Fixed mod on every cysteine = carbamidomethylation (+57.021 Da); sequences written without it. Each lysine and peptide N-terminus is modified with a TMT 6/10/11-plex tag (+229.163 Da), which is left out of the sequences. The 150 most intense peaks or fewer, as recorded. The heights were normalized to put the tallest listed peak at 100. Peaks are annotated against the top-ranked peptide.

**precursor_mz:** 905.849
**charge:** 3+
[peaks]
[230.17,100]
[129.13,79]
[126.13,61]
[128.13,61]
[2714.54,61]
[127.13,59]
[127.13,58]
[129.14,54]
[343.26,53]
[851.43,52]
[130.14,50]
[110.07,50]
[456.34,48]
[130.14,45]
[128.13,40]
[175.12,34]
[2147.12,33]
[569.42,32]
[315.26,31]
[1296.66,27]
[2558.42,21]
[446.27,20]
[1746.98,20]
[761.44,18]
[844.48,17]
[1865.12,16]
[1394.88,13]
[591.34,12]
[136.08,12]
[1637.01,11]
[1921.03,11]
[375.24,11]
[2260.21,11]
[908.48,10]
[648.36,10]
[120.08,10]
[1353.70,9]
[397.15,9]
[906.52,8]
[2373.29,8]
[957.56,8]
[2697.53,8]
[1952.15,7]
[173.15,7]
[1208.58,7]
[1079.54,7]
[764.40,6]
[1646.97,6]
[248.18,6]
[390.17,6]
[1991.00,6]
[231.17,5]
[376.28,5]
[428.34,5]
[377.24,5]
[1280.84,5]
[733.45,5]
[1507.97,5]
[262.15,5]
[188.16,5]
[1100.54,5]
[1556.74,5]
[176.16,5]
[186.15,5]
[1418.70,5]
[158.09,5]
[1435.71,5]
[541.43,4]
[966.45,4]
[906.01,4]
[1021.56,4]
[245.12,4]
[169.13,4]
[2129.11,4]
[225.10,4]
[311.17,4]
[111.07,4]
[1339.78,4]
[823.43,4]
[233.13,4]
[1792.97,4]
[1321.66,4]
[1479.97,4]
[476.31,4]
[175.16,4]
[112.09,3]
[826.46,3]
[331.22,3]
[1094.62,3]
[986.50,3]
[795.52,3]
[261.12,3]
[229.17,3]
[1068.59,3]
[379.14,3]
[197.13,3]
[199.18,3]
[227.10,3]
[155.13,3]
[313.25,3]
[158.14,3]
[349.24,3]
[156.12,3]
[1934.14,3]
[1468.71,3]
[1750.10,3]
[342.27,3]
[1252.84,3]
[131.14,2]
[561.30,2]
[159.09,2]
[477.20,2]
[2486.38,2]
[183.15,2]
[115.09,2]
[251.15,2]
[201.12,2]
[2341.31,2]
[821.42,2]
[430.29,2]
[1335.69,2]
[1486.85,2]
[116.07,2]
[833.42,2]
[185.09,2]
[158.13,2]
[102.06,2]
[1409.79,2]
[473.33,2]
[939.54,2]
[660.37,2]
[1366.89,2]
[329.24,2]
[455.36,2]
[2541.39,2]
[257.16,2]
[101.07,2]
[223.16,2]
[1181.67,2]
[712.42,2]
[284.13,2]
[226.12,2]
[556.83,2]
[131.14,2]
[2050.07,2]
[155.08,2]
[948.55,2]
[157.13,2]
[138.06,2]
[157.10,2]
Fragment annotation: 175.12 = y1+, 262.15 = y2+, 375.24 = y3+, 764.40 = y6+, 851.43 = y7+, 966.45 = y8+, 1079.54 = y9+, 1208.58 = y10+, 1321.66 = y11+, 1435.71 = y12+, 1792.97 = y13+, 1921.03 = y15+, 2050.07 = y16+, 2147.12 = y17+, 2260.21 = y18+, 2373.29 = y19+, 343.26 = b1+, 456.34 = b2+, 569.42 = b3+, 795.52 = b5+, 1280.84 = b8+, 1394.88 = b9+, 1507.97 = b10+, 1637.01 = b11+, 1750.10 = b12+, 1865.12 = b13+, 1952.15 = b14+, 2341.31 = b17+, 158.09 = y1-NH3+, 245.12 = y2-NH3+, 833.42 = y7-H2O+, 2129.11 = y17-H2O+, 1934.14 = b14-H2O+, 315.26 = a1+, 428.34 = a2+, 541.43 = a3+, 1252.84 = a8+, 1366.89 = a9+, 1479.97 = a10+, 157.10 = SP-CO internal, 185.09 = SP internal, 201.12 = IS internal, 227.10 = PE internal, 233.13 = PY-CO internal, 261.12 = PY internal, 284.13 = PEG internal, 390.17 = PYE internal, 477.20 = SPYE internal, 712.42 = PEGAK internal, 826.46 = PEGAKN internal, 102.06 = imm(E), 112.09 = imm(R-NH3), 136.08 = imm(Y), 230.17 = tag ion, 126.13 = reporter ion, 127.13 = reporter ion, 127.13 = reporter ion, 128.13 = reporter ion, 128.13 = reporter ion, 129.13 = reporter ion, 129.14 = reporter ion, 130.14 = reporter ion, 130.14 = reporter ion, 131.14 = reporter ion, 131.14 = reporter ion, 231.17 = tag ion M+1
Candidates: {"IILPEGAKNIEIDSPYEISR": "99%"}
PTMs: only the fixed ones
Intensity explained: 68%
Bond coverage: 16 of 19
Source protein: Dolichyl-diphosphooligosaccharide--protein glycosyltransferase subunit 1 (RPN1, P04843)
Organism: Homo sapiens
Neutral mass: 2714.525 Da
Residues whose order the peaks leave open: G6-A7, P15-E17

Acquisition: organism=Homo sapiens. Human iPSC-derived alveolar epithelial type 2 cells (iAEC2s) engineered with a doxycycline-inducible oncogenic KRAS G12D cassette were used to model the earliest events of lung adenocarcinoma initiation. Dox-exposed and vehicle-exposed cells were compared by TMT-labelled deep proteomics and phosphoproteomics; all eight samples were pooled in one TMT set, so every run holds both conditions. Digested with trypsin. What were the spectra measured on? Q Exactive HF-X. Fragment m/z values are singly charged equivalents where a charge could be assigned, and as recorded otherwise.